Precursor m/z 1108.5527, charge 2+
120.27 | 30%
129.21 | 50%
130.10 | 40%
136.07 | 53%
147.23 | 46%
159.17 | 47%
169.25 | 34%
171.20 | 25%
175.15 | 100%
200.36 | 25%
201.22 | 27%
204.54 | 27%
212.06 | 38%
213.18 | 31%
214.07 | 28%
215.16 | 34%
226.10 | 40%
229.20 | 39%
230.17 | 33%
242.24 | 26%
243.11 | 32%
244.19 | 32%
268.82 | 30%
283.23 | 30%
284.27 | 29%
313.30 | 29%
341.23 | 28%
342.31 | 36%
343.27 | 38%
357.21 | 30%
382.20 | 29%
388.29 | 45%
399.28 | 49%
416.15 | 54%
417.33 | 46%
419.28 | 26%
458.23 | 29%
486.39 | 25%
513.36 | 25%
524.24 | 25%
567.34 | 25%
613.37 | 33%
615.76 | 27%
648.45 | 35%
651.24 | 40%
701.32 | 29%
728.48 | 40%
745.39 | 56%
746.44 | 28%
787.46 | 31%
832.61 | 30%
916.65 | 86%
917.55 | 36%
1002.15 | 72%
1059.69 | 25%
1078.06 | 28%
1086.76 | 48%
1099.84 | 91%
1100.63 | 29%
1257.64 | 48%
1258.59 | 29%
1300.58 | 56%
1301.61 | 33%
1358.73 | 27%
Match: VPNYRDLTPEDEWALLER
Probability correct: 90%
Lower-ranked matches: none
Modifications: none | Molecular formula: C99H150N26O32 | Precursor mass error: -0.0 ppm | Share of listed intensity explained: 35% | Bonds covered: 6 of 17 | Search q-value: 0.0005 | Observed mass: 2215.091 Da | Residues whose order the peaks leave open: V1-D6, P9-D11, W13-E17
Identified fragments: {"175.15": "y1", "1099.84": "prec-18^2", "916.65": "y7", "1300.58": "b11", "745.39": "b6", "136.07": "immonium Y", "1257.64": "y10", "159.17": "immonium W", "917.55": "y7 iso1", "169.25": "a2", "1301.61": "b11 iso1", "613.37": "b5-17", "787.46": "y6", "283.23": "a3", "1258.59": "y10 iso1", "746.44": "b6 iso1", "1358.73": "y11", "513.36": "y4-17"}

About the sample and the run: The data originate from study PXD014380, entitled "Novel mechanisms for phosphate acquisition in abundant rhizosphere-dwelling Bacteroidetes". The sample was taken from Flavobacterium sp. 316. Peptides were generated by digestion with trypsin. Mass spectrometer used: Orbitrap Fusion ETD. Fragment tolerance: 0.5 m/z.